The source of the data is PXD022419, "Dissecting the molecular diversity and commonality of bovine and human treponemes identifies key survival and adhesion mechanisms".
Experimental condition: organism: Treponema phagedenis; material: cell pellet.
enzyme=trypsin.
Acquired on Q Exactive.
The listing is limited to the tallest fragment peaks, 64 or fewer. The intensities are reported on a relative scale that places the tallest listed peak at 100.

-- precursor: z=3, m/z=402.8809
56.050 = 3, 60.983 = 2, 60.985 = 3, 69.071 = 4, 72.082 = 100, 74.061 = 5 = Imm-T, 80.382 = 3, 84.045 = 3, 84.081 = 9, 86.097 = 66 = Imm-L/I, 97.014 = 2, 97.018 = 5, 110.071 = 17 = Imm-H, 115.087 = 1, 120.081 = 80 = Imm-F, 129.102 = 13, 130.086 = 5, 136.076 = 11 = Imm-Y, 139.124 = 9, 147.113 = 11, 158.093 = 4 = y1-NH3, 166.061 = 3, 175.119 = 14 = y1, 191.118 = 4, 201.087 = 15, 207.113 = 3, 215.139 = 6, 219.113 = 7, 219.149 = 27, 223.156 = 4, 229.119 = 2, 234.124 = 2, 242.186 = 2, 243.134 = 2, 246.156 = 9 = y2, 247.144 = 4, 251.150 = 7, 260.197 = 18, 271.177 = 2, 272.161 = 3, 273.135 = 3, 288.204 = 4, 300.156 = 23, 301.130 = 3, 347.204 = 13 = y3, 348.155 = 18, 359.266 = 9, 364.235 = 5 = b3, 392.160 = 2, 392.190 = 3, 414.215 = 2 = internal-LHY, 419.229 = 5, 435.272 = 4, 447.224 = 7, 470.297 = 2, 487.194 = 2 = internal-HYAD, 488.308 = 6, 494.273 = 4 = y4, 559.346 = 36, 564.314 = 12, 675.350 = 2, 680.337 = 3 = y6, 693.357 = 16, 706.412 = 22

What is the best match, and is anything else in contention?
* ILHYADFTAR (98%)
Likely also present: VFAEVLK (2+), giving y1 147.113, b2 247.144, y2 260.197, y3 359.266, b4 447.224, y4 488.308, y5 559.346, y6 706.412